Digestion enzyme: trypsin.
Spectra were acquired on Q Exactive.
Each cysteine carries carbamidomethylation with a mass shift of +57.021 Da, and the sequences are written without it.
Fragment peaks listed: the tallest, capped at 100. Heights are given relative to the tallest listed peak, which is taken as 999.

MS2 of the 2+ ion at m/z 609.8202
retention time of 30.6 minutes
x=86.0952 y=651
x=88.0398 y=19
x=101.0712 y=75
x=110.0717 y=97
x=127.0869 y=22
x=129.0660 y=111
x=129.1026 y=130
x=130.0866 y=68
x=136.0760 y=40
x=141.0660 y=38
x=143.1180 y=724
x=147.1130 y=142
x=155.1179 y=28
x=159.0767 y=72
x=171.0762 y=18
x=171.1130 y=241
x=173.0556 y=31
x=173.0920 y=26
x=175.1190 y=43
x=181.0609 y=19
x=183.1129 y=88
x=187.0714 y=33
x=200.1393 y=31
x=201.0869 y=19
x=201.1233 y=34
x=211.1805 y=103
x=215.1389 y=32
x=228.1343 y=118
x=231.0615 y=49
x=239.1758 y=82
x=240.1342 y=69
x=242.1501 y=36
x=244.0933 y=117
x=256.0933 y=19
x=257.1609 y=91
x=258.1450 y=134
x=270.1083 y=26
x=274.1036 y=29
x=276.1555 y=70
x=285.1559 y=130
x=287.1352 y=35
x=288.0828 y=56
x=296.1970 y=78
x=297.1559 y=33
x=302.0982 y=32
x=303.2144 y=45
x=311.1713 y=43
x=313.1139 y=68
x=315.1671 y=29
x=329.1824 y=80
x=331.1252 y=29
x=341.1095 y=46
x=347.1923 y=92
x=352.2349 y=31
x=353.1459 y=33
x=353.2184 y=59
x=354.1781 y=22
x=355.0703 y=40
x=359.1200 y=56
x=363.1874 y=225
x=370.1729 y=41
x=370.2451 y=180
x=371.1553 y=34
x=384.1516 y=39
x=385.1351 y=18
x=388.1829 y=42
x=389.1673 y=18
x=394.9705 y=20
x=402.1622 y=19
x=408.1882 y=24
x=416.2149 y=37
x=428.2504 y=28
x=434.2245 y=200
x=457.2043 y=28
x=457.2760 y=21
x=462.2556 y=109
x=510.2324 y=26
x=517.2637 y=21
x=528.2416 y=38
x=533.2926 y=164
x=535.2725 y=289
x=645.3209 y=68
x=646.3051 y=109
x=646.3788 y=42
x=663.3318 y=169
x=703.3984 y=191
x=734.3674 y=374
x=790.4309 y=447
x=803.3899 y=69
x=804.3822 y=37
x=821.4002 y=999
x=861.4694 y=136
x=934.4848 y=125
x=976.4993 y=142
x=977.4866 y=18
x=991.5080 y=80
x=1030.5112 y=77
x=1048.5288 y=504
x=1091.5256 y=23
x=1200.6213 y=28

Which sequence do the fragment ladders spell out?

For the precursor at m/z 609.8202 in charge state 2+, the neutral mass is 1217.626 Da.

Here is the y series, read from the C-terminus and starting from water plus a proton (19.018):
y1 147.1130: +128.0952 = K
y2 276.1555: +129.0425 = E
y3 347.1923: +71.0368 = A
y4 434.2245: +87.0322 = S
y5 535.2725: +101.0480 = T
y6 663.3318: +128.0593 = Q
y7 734.3674: +71.0356 = A
y8 821.4002: +87.0328 = S
y9 934.4848: +113.0846 = L/I
y10 991.5080: +57.0232 = G
y11 1048.5288: +57.0208 = G
From the final y ion to the whole peptide (MH+): 170.10 = a gap that could be A + V, or G + L/I

From a start of one proton (1.007), the b ions read from the N-terminal end:
b2 171.1130: +170.1057 = a gap that could be A + V, or G + L/I
b3 228.1343: +57.0213 = G
b4 285.1559: +57.0216 = G

So far the sequence reads (170.1057 Da)GGLSAQTSAEK, with masses in place of the unread parts. L stands for leucine or isoleucine, which have the same mass.

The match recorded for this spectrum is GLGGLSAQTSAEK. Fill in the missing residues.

- GL: calculated 170.106, observed 170.1057
The peptide's calculated mass is 1217.625 Da.

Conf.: confident
Marked peaks:
imm. L/I 86.0952
imm. Q 101.0712
y1-H2O 129.1026
y1-NH3 130.0866
int(SA-H2O) 141.0660
a2 143.1180
y1 147.1130
int(SA) 159.0767
b2 171.1130
int(AE-CO) 173.0920
int(LS-H2O) 183.1129
a3 200.1393
int(AE) 201.0869
int(LS) 201.1233
b3 228.1343
a4 257.1609
y2-H2O 258.1450
y2 276.1555
b4 285.1559
int(SAQ) 287.1352
int(GGLS) 315.1671
y3-H2O 329.1824
y3 347.1923
int(SAQT) 388.1829
int(TSAE) 389.1673
y4-H2O 416.2149
y4 434.2245
y5-H2O 517.2637
y5 535.2725
y6-H2O 645.3209
y6-NH3 646.3051
y6 663.3318
y7 734.3674
y8-H2O 803.3899
y8 821.4002
y9 934.4848
y10 991.5080
y11-H2O 1030.5112
y11 1048.5288
Probable second peptide in the scan: AGDDASGLAVSEK/2 at m/z 610.29, with b2 129.0660, b3 244.0933, b4 359.1200, y3 363.1874, y4 462.2556, y5 533.2926, y6 646.3788, y7 703.3984, y8 790.4309, y9 861.4694, y10 976.4993, y11 1091.5256